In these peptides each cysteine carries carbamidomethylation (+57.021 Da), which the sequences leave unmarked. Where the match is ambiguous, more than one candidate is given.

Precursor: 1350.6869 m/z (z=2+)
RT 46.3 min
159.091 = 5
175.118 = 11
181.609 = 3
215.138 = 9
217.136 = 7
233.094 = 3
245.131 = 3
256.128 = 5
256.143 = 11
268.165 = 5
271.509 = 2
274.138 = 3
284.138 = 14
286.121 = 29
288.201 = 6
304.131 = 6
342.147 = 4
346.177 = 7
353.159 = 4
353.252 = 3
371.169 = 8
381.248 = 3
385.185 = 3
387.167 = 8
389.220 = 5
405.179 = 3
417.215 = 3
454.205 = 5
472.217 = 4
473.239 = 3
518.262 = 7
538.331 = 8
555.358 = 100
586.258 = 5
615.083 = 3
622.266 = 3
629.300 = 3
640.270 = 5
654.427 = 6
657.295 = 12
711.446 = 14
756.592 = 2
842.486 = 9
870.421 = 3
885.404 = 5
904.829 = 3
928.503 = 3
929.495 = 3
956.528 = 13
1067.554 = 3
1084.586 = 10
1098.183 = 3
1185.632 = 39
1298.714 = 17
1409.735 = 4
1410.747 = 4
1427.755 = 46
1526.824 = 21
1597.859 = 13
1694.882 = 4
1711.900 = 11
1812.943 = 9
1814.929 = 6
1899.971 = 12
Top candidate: ATMITPWSTNAVEITQNMGVPGIIR [99%]
Modifications: none
Mass error: -6.8 ppm
Matched intensity: 87%
Bond coverage: 19 of 24
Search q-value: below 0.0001
Protein: Phosphoribosylformylglycinamidine synthase (purL, A5FAQ1)
Residues: 53-77
Precursor neutral mass: 2699.359 Da
Stretches of unproven order: A1-M3, P6-W7, P21-I23
Labelled peaks: y1 (175.118), y2 (288.201), y5 (555.358), y6 (654.427), y7 (711.446), y8 (842.486), y9 (956.528), y10 (1084.586), y11 (1185.632), y12 (1298.714), y13 (1427.755), y14 (1526.824), y15 (1597.859), y16 (1711.900), y17 (1812.943), y18 (1899.971), b3 (304.131), b4 (417.215), b5 (518.262), y5-NH3 (538.331), y10-NH3 (1067.554), y13-H2O (1409.735), y16-NH3 (1694.882), b3-H2O (286.121), a4 (389.220), IT internal (215.138), MI-CO internal (217.136), TM internal (233.094), MI internal (245.131), PW-CO internal (256.143), PGI internal (268.165), PW internal (284.138), TMI internal (346.177), PWS-H2O internal (353.159), PWS internal (371.169), PGII internal (381.248), TPW internal (385.185), TPWS internal (472.217), PWSTN internal (586.258), PWSTNA internal (657.295), imm(W) (159.091), y13-H2O iso1 (1410.747)

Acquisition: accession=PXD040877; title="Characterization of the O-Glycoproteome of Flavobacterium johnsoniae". Organism of origin: Flavobacterium johnsoniae UW101. Recorded for this sample: strain: UW101; material: soluble fraction; extract: SDS-PAGE gel bands, trypsin digest. The peptides come from proteins digested with trypsin. Instrument for these spectra: Orbitrap Fusion Lumos.